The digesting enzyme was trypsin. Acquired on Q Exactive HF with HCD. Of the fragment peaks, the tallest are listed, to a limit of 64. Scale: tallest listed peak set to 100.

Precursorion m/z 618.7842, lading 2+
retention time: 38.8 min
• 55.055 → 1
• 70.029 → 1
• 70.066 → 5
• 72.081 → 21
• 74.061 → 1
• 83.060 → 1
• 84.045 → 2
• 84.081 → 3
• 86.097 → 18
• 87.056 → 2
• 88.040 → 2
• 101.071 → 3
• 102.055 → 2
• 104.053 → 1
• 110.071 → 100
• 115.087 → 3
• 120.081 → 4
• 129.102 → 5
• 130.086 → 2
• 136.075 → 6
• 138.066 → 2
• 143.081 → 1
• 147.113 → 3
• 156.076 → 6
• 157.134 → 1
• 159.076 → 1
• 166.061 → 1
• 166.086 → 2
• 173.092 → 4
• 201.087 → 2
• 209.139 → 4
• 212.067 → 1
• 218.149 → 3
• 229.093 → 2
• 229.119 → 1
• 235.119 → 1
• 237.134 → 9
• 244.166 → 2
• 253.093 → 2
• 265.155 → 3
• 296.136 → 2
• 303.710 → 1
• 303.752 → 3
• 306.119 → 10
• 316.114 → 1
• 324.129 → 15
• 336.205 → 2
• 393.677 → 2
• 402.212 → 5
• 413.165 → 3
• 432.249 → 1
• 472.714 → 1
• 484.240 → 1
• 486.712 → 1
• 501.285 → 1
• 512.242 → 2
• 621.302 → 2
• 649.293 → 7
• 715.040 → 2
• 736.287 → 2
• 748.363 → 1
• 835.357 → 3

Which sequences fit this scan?
ADHPDAEVHVF
Confidence: strong, 95%

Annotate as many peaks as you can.
y(1) 166.086, y(2) 265.155, y(3) 402.212, y(4) 501.285, b(3) 324.129, b(7) 736.287, b(8) 835.357, b(9)++ 486.712, b(3)-H2O 306.119, a(2) 159.076, a(3) 296.136, int AE-CO 173.092, int AE 201.087, int VH-CO 209.139, int EV 229.119, int HP 235.119, int VH 237.134, int DH 253.093, int DAE 316.114, int VHV 336.205, int PDAE 413.165, int PDAEVH 649.293, imm P 70.066, imm V 72.081, imm E-H2O 84.045, imm D 88.040, imm E 102.055, imm H 110.071, imm F 120.081

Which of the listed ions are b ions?
b3, b7, b8 and b9.

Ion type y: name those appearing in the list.
y1, y2, y3 and y4.

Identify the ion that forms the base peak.
At m/z 110.071: imm H, corresponding to the immonium ion of histidine.

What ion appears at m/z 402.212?
The signal at m/z 402.212 corresponds to y(3), namely the last 3 residues (HVF), charge 1+.